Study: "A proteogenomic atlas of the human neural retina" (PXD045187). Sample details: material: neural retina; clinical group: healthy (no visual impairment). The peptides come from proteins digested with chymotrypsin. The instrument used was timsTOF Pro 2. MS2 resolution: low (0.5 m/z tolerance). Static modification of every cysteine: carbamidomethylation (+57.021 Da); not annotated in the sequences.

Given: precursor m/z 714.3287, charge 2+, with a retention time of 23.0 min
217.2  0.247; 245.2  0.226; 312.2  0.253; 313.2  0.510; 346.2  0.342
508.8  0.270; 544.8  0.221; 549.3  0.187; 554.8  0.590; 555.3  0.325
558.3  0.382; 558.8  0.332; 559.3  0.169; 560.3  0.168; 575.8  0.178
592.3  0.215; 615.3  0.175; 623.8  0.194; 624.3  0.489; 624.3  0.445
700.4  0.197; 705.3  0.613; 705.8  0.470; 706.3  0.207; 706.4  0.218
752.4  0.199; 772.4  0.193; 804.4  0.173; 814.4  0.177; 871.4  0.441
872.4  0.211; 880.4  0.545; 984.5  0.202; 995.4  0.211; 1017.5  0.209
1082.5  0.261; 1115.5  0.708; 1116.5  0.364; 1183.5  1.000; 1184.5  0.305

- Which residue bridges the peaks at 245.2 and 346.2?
  The step is 101.0; threonine (T) has residue mass 101.0 and matches it.

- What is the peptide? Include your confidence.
  MLTSDQKPDVMY
Estimated confidence: 0.99
Other possibilities: none close

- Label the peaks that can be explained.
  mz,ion
217.2,a2
245.2,b2
313.2,y2
346.2,b3
508.8,b9²⁺
558.3,b10²⁺
592.3,y10²⁺
623.8,b11²⁺
624.3,y5
705.3,prec-H2O²⁺
752.4,y6
804.4,b7
880.4,y7
995.4,y8
1082.5,y9
1115.5,b10
1116.5,b10 M+1
1183.5,y10
1184.5,y10 M+1

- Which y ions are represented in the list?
  y2, y5, y6, y7, y8, y9 and y10.

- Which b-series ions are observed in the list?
  b2, b3, b7, b9, b10 and b11.